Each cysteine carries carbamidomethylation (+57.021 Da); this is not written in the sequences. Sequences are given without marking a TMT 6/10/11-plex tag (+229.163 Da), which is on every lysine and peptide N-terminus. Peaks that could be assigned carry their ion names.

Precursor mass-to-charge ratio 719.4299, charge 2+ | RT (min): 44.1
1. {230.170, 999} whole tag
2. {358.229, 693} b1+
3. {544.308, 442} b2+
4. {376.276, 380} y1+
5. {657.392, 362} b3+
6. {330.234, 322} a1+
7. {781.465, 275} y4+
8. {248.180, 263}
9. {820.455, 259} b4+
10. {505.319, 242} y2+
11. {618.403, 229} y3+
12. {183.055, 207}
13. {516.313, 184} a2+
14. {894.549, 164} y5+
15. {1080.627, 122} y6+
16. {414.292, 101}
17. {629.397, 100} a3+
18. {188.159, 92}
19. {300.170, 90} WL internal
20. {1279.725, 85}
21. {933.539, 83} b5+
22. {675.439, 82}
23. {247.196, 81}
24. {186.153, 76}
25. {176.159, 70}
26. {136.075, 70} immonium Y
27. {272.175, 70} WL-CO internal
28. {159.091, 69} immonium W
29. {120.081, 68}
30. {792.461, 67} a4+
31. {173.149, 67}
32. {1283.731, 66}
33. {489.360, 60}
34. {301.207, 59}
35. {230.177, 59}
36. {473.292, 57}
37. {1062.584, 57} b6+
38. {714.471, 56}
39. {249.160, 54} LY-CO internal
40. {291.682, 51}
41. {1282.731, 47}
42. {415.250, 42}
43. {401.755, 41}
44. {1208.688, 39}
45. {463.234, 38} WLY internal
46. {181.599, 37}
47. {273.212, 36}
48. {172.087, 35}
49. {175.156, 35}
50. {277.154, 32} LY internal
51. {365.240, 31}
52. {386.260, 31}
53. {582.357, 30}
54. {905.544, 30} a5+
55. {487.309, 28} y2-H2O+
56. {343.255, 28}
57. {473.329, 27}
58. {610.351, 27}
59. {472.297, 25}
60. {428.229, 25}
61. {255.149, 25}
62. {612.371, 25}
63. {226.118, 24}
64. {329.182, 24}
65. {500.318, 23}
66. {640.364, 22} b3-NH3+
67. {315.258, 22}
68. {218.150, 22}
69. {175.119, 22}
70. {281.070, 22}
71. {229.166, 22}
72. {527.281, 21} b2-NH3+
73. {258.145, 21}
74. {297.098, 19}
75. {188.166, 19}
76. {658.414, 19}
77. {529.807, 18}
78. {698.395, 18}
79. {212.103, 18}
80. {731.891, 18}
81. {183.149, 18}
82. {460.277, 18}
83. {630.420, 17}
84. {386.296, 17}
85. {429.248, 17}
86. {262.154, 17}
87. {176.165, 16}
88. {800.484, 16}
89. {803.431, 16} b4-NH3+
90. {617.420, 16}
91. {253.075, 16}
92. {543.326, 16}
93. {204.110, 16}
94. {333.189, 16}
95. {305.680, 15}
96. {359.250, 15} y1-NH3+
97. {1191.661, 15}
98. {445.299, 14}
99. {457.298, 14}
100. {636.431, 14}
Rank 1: QWLYLEK
Posterior probability: 99%
Modifications: only the fixed ones
Chemical formula: C64[13C]8H110N12[15N]2O16
Monoisotopic mass: 1436.8433 Da
Precursor error: +1.3 ppm

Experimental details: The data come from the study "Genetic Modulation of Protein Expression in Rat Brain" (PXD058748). The sample was obtained from Rattus norvegicus. Recorded for this sample: material: whole brain. The proteins had been digested by trypsin. Mass spectrometer Orbitrap Fusion, fragmentation HCD.